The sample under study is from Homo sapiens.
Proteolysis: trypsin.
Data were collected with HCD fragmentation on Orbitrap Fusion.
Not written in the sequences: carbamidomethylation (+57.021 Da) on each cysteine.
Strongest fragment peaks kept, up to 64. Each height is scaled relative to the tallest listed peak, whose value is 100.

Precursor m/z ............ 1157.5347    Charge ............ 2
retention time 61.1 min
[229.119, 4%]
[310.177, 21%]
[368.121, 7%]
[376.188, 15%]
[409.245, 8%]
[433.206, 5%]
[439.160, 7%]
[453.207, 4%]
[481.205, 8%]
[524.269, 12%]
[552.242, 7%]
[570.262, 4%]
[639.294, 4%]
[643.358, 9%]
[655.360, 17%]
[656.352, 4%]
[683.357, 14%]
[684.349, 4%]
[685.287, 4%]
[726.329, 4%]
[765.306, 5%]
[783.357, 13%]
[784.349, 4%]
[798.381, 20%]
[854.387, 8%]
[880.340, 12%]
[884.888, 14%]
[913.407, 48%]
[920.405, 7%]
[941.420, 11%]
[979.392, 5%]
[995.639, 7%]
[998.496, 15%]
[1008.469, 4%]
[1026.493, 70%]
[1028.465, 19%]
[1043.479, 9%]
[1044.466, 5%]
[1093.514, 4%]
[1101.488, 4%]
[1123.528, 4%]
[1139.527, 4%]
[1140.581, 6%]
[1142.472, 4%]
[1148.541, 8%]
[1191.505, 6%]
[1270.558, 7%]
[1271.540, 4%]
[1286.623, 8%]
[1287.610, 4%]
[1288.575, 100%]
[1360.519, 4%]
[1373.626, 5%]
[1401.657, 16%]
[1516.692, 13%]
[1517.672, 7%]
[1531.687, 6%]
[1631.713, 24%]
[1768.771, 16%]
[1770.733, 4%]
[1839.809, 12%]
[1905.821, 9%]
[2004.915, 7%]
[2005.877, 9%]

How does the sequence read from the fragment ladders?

The 2+ precursor ion, m/z 1157.5347, has neutral mass 2313.055 Da.

From the C-terminus, the y series, with water plus one proton (19.018) as its origin:
y2 310.177: +291.159 = a gap that may be K + Y (this step gives no order)
y3 409.245: +99.068 = V
y4 524.269: +115.024 = D
y5 639.294: +115.025 = D
y6 726.329: +87.035 = S
y7 783.357: +57.028 = G
y8 854.387: +71.030 = A
y9 941.420: +87.033 = S
y10 1028.465: +87.045 = S
y12 1288.575: +260.110 = a gap that may be L/I + M(+15.99), or P + Y (this step gives no order)
y13 1401.657: +113.082 = L/I
y14 1516.692: +115.035 = D
y15 1631.713: +115.021 = D
y16 1768.771: +137.058 = H
y17 1839.809: +71.038 = A
MH+ - last y ion: 474.25 = a stretch of undetermined residues

b ions: N-terminus first, starting mass one proton (1.007):
b2 229.119: +228.112 = a gap that may be D + L/I, or E + V, or M + P (this step gives no order)
b3 376.188: +147.069 = F
b? 683.357: +307.169 = a stretch of undetermined residues
b? 798.381: +115.024 = D
b? 913.407: +115.026 = D
b? 1026.493: +113.086 = L/I
b? 1123.528: +97.035 = P
b? 1373.626: +250.098 = a gap that may be S + Y (this step gives no order)
b? 1531.687: +158.061 = a gap that may be A + S, or G + T (this step gives no order)

Across the two ladders, b 376.188 to the complement of y 1839.809: 99.07 = V
Across the two ladders, b 1123.528 to the complement of y 1028.465: 163.08 = Y

These singly charged ions give only part of the sequence: [228.112 Da]FVAHDDLPYSSAGSDDV[291.159 Da]. L stands for leucine or isoleucine, which have the same mass.

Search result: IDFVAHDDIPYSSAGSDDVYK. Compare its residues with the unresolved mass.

Gap 228.112 -> ID (228.111)
Gap 291.159 -> YK (291.158)
Total: 2313.044 Da calculated, 2313.055 Da from the precursor.

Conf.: high, 99%
Annotation: 310.18 y2 | 409.25 y3 | 524.27 y4 | 639.29 y5 | 726.33 y6 | 783.36 y7 | 854.39 y8 | 941.42 y9 | 1028.47 y10 | 1191.51 y11 | 1288.58 y12 | 1401.66 y13 | 1516.69 y14 | 1631.71 y15 | 1768.77 y16 | 884.89 y16(2+) | 1839.81 y17 | 920.41 y17(2+) | 1043.48 y19(2+) | 229.12 b2 | 376.19 b3 | 683.36 b6 | 798.38 b7 | 913.41 b8 | 1026.49 b9 | 1123.53 b10 | 1286.62 b11 | 1373.63 b12 | 1531.69 b14 | 1905.82 b18 | 2004.92 b19 | 1270.56 y12-18 | 1271.54 y12-17 | 1008.47 b9-18 | 655.36 a6 | 998.50 a9 | 1148.54 parent-18(2+) | 368.12 HDD internal | 433.21 DFVA internal | 439.16 AHDD internal | 481.21 HDDI internal